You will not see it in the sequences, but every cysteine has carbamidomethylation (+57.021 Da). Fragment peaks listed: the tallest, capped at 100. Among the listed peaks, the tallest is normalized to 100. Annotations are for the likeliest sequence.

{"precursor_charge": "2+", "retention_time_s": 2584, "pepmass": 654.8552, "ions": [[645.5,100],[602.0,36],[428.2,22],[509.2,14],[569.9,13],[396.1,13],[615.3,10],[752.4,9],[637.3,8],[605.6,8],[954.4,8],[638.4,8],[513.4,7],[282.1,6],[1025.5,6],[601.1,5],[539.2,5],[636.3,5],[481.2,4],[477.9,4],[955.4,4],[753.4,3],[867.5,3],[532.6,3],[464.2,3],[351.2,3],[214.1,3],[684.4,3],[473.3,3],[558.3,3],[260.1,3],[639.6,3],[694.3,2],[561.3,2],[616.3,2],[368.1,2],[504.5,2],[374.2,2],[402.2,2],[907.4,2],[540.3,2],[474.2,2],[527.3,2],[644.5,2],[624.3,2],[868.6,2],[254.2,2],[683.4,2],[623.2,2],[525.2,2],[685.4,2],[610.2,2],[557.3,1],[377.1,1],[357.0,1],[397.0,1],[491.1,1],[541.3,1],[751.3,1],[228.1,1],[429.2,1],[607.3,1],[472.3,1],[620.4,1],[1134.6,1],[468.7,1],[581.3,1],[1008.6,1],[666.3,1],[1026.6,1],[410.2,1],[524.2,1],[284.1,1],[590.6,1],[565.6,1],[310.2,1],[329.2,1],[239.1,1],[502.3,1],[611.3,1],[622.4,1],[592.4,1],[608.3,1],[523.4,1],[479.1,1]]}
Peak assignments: 402.2 (y3) | 558.3 (y5) | 615.3 (y6) | 752.4 (y7) | 867.5 (y8) | 954.4 (y9) | 477.9 (y9^2+) | 1025.5 (y10) | 513.4 (y10^2+) | 569.9 (y11^2+) | 694.3 (b7) | 907.4 (b10) | 539.2 (b6-18) | 645.5 (precursor-18^2+) | 616.3 (y6 isotope) | 753.4 (y7 isotope) | 868.6 (y8 isotope) | 955.4 (y9 isotope) | 1026.6 (y10 isotope)
Candidate: VAIASDHGGVNIR (confidence 99%)
Modifications: none; Elemental formula: C55H93N19O18; Precursor mass error: +1.0 ppm; Backbone bonds with an ion: 8 of 12; Source protein: Ribose 5-phosphate isomerase B (HNR31_001240, A0A7V9Z5U1); Protein positions: 3-15; Neutral mass: 1307.696 Da

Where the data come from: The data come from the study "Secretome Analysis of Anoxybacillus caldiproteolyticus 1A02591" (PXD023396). The sample was sourced from Thermaerobacillus caldiproteolyticus. Digestion: trypsin. These are CID spectra acquired on LTQ Orbitrap Elite. Expect fragment mass errors of up to 0.5 m/z.